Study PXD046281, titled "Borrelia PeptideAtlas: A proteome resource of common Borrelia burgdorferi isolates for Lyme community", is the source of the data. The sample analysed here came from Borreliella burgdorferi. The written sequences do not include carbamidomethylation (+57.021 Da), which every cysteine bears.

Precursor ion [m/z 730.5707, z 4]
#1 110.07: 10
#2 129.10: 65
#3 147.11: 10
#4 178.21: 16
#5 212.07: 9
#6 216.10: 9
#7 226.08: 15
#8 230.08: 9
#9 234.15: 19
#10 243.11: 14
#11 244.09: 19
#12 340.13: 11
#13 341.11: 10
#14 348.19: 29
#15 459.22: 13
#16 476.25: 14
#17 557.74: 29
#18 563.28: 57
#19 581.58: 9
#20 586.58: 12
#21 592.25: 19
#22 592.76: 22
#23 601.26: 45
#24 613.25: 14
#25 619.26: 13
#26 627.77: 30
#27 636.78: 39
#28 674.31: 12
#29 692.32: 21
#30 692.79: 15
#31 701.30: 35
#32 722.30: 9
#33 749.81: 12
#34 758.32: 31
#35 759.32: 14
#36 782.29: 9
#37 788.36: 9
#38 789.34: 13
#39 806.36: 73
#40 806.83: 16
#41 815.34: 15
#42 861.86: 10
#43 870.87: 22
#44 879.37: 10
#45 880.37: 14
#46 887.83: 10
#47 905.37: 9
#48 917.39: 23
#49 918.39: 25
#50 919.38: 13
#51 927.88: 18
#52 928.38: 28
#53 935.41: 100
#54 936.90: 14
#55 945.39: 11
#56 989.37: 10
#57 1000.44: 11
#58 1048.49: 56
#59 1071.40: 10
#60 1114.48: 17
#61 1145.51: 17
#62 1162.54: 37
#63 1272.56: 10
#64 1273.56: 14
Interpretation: KTNSHTN(deam)SENSAENNQNLENESQNSK
How sure: 45%
Next best: KTN(deam)SHTNSENSAENNQNLENESQNSK (confidence 45%); KTNSHTNSEN(deam)SAENNQNLENESQNSK (confidence 10%)
Same sequence; the site is what is uncertain.
Observed mass: 2918.254 Da
Identified fragments (top candidate): 935.41 (y8); 806.36 (y7); 129.10 (y1-H2O); 563.28 (y5); 1048.49 (y9); 601.26 (b11 2+); 636.78 (b12 2+); 1162.54 (y10); 701.30 (b13 2+); 758.32 (b14 2+); 627.77 (b12-H2O 2+); 557.74 (b10 2+); 348.19 (y3); 928.38 (b17-NH3 2+ 13C); 918.39 (y8-NH3); 917.39 (y8-H2O); 870.87 (b16-NH3 2+); 592.76 (b11-H2O 2+ 13C); 692.32 (y6); 244.09 (internal-EN); 592.25 (b11-H2O 2+); 234.15 (y2); 927.88 (b17-NH3 2+); 1114.48 (b10); 1145.51 (y10-NH3); 806.83 (b15-NH3 2+); 815.34 (b15 2+); 226.08 (internal-EN-H2O); 243.11 (internal-NQ); 1273.56 (y11-NH3); 476.25 (y4); 459.22 (y4-NH3); 919.38 (y8-NH3 13C); 789.34 (y7-NH3); 749.81 (b14-NH3 2+); 586.58 (b16 3+); 674.31 (y6-H2O); 1000.44 (b9); 879.37 (b16 2+); 147.11 (y1); 110.07 (imm. H); 1272.56 (b12); 216.10 (internal-TN); 788.36 (y7-H2O)